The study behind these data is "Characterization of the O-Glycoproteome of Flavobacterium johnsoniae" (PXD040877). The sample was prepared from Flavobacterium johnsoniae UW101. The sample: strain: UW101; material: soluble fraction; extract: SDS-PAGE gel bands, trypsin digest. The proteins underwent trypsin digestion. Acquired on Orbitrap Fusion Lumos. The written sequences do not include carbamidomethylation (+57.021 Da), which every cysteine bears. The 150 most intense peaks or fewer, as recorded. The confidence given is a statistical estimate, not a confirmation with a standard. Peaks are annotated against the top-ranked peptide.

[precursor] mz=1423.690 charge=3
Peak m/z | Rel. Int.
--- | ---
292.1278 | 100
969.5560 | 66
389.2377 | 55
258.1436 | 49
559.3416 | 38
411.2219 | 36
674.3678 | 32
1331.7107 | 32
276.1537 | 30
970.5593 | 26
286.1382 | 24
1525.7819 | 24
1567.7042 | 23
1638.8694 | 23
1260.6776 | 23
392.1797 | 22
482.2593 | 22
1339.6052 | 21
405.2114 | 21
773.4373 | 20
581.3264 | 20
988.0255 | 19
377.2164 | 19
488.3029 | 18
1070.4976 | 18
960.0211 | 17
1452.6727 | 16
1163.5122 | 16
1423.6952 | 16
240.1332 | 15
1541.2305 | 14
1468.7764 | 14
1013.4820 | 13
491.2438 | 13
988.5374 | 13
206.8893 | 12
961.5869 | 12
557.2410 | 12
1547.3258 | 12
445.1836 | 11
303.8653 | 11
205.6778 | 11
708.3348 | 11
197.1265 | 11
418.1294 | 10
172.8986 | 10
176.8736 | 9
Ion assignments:
276.1537	y2 +EK
389.2377	y3 +I
488.3029	y4 +V
559.3416	y5 +A
674.3678	y6 +D
773.4373	y7 +V
969.5560	y9 +PV
1260.6776	y11 +YQ
1331.7107	y12 +A
1468.7764	y13 +H
1525.7819	y14 +G
1638.8694	y15 +L
292.1278	b3 +GAY
405.2114	b4 +L
1339.6052	b12
1567.7042	b14 +ID
258.1436	y2-H2O
377.2164	a4
1423.6952	precursor+++
197.1265	int PV
286.1382	int VDA
392.1797	int LYD
411.2219	int PVVD
445.1836	int NSWG
482.2593	int PVVDA
581.3264	int PVVDAV
970.5593	y9 isotope
First choice: GAYLYDEDGNKLIDYINSWGPM(ox)VLGHAYQPVVDAVIEK
P(correct): 90%
Theoretical neutral mass: 4268.0776 Da | Matched intensity: 75% | Backbone bonds with an ion: 16 of 37 | Protein: Glutamate-1-semialdehyde 2,1-aminomutase (hemL, A5FIM3) | Protein's organism: Flavobacterium johnsoniae | Neutral mass: 4268.048 Da